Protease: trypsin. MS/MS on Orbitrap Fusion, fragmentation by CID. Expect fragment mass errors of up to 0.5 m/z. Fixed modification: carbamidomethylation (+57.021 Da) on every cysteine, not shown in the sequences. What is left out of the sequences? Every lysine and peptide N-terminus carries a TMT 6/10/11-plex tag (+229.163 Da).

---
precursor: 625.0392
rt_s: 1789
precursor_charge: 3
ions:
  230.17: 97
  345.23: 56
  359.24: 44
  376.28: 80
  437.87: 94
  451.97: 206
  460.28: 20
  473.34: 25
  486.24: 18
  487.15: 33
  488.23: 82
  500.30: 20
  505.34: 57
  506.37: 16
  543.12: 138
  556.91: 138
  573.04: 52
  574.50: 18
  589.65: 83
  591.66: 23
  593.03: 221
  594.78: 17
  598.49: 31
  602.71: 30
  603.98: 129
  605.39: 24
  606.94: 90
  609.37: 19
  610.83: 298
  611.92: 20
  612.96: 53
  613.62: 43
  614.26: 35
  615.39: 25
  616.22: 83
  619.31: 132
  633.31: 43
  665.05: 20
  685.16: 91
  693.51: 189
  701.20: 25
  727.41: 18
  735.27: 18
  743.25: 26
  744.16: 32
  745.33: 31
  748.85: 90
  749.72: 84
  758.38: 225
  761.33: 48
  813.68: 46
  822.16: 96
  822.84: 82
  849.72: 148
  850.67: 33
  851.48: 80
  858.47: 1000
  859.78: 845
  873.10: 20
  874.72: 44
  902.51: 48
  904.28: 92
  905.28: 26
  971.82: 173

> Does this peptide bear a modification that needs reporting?
None to report.

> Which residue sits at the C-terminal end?
It is lysine (K).

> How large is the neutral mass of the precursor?
In daltons, 1872.096, from (m/z − 1.00728) × 3.

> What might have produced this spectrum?
1. EEGKPLQQEK (almost certain)

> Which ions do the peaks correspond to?
y1 at 376.28, y5++ at 437.87, b4++ at 451.97, a2 at 460.28, b2 at 488.23, y2 at 505.34, y2 iso1 at 506.37, b6++ at 556.91, parent-H2O+++ at 619.31, y3 at 633.31, y8++ at 693.51, y9++ at 758.38, y4 at 761.33, b4 at 902.51

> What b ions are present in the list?
b2, b4 and b6.

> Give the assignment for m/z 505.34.
The identity of the m/z 505.34 peak is y2: the last 2 residues (EK), charge 1+.